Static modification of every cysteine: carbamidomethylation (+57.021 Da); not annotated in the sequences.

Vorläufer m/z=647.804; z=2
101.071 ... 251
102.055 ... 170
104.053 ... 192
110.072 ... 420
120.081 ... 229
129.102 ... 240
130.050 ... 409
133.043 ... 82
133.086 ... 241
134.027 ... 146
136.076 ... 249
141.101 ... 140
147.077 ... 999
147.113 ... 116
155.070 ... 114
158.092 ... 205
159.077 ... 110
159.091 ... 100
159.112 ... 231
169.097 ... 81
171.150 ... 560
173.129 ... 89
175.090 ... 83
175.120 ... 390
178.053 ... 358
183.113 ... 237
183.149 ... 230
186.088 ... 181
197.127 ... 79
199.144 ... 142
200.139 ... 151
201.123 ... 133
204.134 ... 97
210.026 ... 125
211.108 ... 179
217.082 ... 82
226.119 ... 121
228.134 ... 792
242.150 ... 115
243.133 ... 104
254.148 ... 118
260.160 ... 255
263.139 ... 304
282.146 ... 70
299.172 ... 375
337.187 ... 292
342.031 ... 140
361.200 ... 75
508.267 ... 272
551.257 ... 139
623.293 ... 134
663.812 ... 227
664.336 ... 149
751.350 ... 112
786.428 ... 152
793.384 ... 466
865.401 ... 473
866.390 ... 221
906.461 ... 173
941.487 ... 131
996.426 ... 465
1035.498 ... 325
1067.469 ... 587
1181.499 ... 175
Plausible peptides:
- INAMNQDFWR (0.99)
Formula: C57H83N17O16S
Backbone bonds with an ion: 9 of 9
Measured neutral mass: 1293.593 Da
Ions assigned: imm. Q 101.071, imm. M 104.053, imm. F 120.081, y1-NH3 158.092, imm. W 159.091, y1 175.120, a2 200.139, b2-NH3 211.108, b2 228.134, b3-NH3 282.146, b3 299.172, y2 361.200, y3 508.267, y4 623.293, y5 751.350, y6 865.401, y7 996.426, y8 1067.469, y9 1181.499

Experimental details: Digestion enzyme: trypsin. Note that the instrument was Orbitrap Fusion. Fragment m/z values are singly charged equivalents where a charge could be assigned, and as recorded otherwise.